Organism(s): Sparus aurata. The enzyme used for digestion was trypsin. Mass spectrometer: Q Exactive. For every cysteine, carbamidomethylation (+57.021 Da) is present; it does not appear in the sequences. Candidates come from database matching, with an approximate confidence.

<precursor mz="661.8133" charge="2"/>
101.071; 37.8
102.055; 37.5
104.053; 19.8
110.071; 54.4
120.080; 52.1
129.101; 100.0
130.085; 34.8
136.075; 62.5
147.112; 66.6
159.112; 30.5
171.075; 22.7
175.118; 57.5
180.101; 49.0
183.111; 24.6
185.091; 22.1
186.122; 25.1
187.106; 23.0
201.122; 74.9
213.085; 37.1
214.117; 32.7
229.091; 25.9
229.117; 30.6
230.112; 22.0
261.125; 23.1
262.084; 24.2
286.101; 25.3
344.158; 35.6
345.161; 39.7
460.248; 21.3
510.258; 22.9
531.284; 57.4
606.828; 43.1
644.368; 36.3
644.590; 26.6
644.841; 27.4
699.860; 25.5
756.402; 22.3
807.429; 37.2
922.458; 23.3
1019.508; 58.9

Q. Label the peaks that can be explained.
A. 175.118 is y1, 460.248 is y4, 531.284 is y5, 644.368 is y6, 807.429 is y7, 922.458 is y8, 1019.508 is y9, 510.258 is y9++, 171.075 is b2-H2O, 286.101 is b3-H2O, 136.075 is Imm-Y

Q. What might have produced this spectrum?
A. TSDPDYLAAVDR
Est. probability: 0.99
Alternatives: none

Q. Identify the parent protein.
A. Beta-galactosidase (GLB1, A0A671UKD2), residues 153 to 164.

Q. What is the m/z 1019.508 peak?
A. The peak at m/z 1019.508 belongs to y9, i.e. the last 9 residues (PDYLAAVDR), charge 1+.

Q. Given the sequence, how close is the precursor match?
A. Theory gives m/z 661.8148; the error is then -2.2 ppm.